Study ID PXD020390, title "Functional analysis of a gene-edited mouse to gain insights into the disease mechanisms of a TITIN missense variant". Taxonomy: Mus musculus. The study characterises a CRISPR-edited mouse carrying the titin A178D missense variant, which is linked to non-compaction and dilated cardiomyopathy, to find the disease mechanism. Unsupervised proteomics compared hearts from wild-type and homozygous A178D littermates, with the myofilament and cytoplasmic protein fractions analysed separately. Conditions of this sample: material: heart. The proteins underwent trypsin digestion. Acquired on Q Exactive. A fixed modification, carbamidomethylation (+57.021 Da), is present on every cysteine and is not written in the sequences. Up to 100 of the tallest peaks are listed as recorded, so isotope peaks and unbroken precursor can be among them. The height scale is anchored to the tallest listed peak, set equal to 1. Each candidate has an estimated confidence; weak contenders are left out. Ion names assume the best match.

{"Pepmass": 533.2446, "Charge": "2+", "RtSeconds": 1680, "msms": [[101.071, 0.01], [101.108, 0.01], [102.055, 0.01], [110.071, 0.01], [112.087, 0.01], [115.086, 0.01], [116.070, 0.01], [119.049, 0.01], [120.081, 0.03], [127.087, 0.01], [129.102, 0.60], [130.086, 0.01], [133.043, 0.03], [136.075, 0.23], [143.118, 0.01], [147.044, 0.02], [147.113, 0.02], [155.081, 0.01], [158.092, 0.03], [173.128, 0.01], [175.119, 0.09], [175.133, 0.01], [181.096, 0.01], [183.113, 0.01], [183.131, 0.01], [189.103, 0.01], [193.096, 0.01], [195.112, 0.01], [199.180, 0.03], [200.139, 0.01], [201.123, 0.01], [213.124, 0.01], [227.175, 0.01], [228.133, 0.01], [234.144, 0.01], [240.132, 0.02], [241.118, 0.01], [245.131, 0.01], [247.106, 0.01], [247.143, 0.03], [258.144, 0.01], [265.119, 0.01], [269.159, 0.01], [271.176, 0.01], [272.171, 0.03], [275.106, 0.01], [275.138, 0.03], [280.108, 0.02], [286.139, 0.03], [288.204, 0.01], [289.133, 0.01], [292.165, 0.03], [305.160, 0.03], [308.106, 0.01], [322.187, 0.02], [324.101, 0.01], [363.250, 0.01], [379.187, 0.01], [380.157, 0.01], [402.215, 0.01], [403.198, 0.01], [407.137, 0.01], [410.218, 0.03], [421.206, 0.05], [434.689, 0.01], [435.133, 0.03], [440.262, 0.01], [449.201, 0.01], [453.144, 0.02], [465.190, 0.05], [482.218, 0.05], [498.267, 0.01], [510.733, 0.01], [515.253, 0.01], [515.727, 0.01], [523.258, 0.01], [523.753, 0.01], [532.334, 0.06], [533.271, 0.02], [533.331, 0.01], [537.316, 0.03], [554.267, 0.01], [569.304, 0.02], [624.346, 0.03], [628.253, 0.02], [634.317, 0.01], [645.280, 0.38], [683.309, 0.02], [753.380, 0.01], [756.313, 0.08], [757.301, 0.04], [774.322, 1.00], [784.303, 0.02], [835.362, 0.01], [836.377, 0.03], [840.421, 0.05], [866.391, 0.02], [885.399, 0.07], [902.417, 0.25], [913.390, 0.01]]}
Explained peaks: 175.119 -> y1+; 322.187 -> y2+; 482.218 -> y3+; 645.280 -> y4+; 774.322 -> y5+; 902.417 -> y6+; 292.165 -> b2+; 421.206 -> b3+; 158.092 -> y1-NH3+; 305.160 -> y2-NH3+; 465.190 -> y3-NH3+; 628.253 -> y4-NH3+; 756.313 -> y5-H2O+; 757.301 -> y5-NH3+; 275.138 -> b2-NH3+; 403.198 -> b3-H2O+; 240.132 -> int. KE-H2O; 258.144 -> int. KE; 280.108 -> int. CF-CO; 308.106 -> int. CF; 324.101 -> int. YC; 435.133 -> int. EYC-H2O; 453.144 -> int. EYC; 101.108 -> imm K; 102.055 -> imm E; 112.087 -> imm R-NH3; 120.081 -> imm F; 133.043 -> imm C(cam); 136.075 -> imm Y
Match: YKEYCFR
ID confidence: high, 99%
Monoisotopic mass: 1064.4750 Da; Error: -0.3 ppm; Bonds covered: 6 of 6; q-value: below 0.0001; Source protein: Titin (Ttn, A2ASS6); Taxon: Mus musculus; Residues whose order the peaks leave open: none
Probable second peptide in the scan: ILSESPPPAR/2 at m/z 533.80, with 227.175 -> b2+; 440.262 -> y4+; 537.316 -> y5+; 624.346 -> y6+; 840.421 -> y8+